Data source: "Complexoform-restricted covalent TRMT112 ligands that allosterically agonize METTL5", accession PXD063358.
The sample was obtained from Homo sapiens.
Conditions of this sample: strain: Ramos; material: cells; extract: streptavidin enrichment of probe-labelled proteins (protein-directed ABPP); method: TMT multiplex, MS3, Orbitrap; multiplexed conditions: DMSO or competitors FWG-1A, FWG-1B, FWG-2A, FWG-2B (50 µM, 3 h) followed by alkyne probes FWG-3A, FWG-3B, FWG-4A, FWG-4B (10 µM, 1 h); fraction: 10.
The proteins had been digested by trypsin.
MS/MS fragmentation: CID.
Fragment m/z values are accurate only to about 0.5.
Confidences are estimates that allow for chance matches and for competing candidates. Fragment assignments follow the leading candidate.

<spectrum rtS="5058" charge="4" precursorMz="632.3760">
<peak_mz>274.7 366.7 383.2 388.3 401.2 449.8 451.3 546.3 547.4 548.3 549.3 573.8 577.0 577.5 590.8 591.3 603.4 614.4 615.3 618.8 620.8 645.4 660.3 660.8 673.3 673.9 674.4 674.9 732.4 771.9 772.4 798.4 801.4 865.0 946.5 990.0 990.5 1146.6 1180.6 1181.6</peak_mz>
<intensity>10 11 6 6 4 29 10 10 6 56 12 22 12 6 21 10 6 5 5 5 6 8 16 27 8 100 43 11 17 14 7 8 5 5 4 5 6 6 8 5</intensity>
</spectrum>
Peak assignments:
y1 +K[TMTpro]: 451.3
y2 +P: 548.3
y2++: 274.7
y4 +YS: 798.4
y7 +PVW: 1180.6
y7++: 590.8
b3 +[TMTpro]-NPE: 645.4
b5 +VG: 801.4
b5++: 401.2
b7++ +LK[TMTpro]: 673.9
b9++ +PV: 771.9
b10++ +W: 865.0
b11++ +Y: 946.5
b12++ +S: 990.5
y2 13C: 549.3
y7 13C: 1181.6
Match: [TMTpro]-NPEVGLK[TMTpro]PVWYSPK[TMTpro] (prob. 0.99)
Molecular formula: C101[13C]21H191N21[15N]6O29 | Calculated monoisotopic mass: 2525.4828 Da | Mass error: -3.1 ppm | Explained intensity: 49% | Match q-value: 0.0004 | Protein: Bifunctional glutamate/proline--tRNA ligase (EPRS1, P07814) | Residues: 536-549 | Species: Homo sapiens | Precursor neutral mass: 2525.475 Da | Order not fixed by the main ion series: N1-E3, V4-G5, L6-K7, P8-V9